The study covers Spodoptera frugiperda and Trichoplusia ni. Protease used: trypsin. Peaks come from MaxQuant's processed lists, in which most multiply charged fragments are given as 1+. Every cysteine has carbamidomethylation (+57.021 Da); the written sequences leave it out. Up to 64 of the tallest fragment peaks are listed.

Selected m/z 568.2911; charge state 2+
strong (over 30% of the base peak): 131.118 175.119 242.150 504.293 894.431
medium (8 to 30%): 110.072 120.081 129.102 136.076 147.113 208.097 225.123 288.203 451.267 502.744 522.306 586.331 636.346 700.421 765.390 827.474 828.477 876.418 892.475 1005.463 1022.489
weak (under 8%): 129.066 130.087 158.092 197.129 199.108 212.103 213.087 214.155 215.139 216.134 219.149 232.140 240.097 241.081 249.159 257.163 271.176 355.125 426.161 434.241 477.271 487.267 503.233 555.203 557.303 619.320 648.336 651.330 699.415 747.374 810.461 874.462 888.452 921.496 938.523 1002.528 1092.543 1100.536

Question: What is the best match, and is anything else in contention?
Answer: LQEENAYLR
How sure: confident, 99%

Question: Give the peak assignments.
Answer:
y4-H2O: 504.293
y7: 894.431
y1: 175.119
b2: 242.150
y6: 765.390
immonium Y: 136.076
b2-NH3: 225.123
y8-NH3: 1005.463
y5: 636.346
y8-H2O++: 502.744
y2: 288.203
y7-H2O: 876.418
y3: 451.267
y4: 522.306
y8: 1022.489
y1-NH3: 158.092
a2: 214.155
y2-NH3: 271.176
y6-H2O: 747.374
y8-NH3++: 503.233
y3-NH3: 434.241
y5-NH3: 619.320